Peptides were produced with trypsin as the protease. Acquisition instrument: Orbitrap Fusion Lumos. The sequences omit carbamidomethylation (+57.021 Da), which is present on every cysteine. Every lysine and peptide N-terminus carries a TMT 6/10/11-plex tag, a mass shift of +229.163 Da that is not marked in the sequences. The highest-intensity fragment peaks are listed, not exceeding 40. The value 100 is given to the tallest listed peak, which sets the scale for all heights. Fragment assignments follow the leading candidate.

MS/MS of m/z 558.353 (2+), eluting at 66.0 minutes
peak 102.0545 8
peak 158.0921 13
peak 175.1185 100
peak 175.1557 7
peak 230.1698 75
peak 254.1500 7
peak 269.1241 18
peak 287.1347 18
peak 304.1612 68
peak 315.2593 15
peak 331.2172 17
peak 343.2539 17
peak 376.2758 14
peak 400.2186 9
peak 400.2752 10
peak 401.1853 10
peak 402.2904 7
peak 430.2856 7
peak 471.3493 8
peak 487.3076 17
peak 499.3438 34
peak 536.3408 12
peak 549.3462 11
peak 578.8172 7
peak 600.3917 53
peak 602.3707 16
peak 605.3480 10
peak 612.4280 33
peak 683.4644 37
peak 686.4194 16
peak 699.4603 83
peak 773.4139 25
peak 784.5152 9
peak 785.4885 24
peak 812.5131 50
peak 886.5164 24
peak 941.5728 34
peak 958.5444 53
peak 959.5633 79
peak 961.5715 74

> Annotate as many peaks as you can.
{"175.1185": "y1", "699.4603": "b5", "230.1698": "intact tag", "304.1612": "y2", "600.3917": "b4", "785.4885": "y7", "287.1347": "y2-NH3", "331.2172": "b1", "487.3076": "b3", "686.4194": "y6", "158.0921": "y1-NH3", "549.3462": "parent-H2O(2+)", "400.2186": "y3-NH3", "102.0545": "imm E", "402.2904": "a2", "430.2856": "b2"}

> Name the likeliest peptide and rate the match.
- TVGLVIER (99%)

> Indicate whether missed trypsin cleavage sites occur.
Count: 0.

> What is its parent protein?
3-hydroxyanthranilate 3,4-dioxygenase (HAAO, A0ABI7XLV2), residues 99 to 106.